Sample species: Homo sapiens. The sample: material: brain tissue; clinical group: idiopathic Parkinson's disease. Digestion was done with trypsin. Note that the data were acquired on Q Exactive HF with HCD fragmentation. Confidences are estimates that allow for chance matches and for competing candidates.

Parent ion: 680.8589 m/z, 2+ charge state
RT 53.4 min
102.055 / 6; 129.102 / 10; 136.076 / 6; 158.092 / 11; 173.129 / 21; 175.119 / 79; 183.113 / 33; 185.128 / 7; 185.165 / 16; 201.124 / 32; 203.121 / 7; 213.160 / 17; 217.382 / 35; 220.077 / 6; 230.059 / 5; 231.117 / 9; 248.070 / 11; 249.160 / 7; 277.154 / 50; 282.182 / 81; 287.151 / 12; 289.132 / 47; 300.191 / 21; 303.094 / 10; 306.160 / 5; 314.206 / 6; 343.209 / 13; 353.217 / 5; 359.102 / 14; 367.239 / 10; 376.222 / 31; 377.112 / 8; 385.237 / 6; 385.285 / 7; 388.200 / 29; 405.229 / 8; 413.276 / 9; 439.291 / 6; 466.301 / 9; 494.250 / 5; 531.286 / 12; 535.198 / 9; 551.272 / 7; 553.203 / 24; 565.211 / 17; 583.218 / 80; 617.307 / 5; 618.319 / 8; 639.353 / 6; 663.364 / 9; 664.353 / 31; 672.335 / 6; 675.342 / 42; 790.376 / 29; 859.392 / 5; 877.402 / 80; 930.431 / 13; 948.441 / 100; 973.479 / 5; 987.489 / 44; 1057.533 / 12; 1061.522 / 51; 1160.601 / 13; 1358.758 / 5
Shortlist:
1. VTVLASDGSSTPAR (99%)
Elemental formula: C56H97N17O22
Mass error: +2.8 ppm
Explained intensity: 54%
Cleavages seen: 10 of 13
Protein: Protocadherin-9 (PCDH9, Q9HC56)
Residues: 328-341
Protein's organism: Homo sapiens
Precursor neutral mass: 1359.703 Da
Ions assigned: 158.092 is y(1)-NH3; 173.129 is a(2); 175.119 is y(1); 183.113 is b(2)-H2O; 185.128 is int. LA; 185.165 is int. VL-CO; 201.124 is b(2); 213.160 is int. VL; 282.182 is b(3)-H2O; 300.191 is b(3); 314.206 is int. TVL; 343.209 is y(3); 413.276 is b(4); 466.301 is b(5)-H2O; 531.286 is y(5); 618.319 is y(6); 672.335 is p-NH3^2; 675.342 is y(7); 790.376 is y(8); 859.392 is y(9)-H2O; 877.402 is y(9); 930.431 is y(10)-H2O; 948.441 is y(10); 1061.522 is y(11); 1160.601 is y(12)